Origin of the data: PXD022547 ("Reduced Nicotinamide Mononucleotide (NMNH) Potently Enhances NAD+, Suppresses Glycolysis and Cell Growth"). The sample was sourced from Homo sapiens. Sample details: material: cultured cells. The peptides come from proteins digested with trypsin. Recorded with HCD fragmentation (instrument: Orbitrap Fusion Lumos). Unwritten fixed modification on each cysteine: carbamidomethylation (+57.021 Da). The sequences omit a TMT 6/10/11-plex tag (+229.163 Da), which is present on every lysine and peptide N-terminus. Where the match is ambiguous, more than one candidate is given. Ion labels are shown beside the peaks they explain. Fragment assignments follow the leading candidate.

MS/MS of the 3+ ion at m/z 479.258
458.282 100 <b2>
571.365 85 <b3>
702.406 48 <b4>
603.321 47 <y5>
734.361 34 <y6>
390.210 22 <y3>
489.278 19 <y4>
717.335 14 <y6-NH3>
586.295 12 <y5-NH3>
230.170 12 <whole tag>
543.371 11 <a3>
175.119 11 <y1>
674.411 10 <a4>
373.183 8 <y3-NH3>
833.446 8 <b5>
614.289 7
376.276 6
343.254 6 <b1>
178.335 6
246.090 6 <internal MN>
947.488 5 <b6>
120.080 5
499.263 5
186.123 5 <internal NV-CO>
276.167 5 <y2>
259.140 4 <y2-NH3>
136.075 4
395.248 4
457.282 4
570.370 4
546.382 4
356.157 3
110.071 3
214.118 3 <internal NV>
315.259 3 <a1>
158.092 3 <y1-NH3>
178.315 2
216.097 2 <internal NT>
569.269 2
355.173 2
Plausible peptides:
  LDLMMNVNTR - 99%
Molecular formula: C57[13C]4H107N16[15N]O18S2; Monoisotopic mass: 1434.7526 Da; Bond coverage: 9 of 9; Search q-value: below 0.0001; Source protein: Hydroxysteroid dehydrogenase-like protein 2 (HSDL2, Q6YN16); Location: 118-127; Species: Homo sapiens; Observed mass: 1434.752 Da; Order taken from the database: none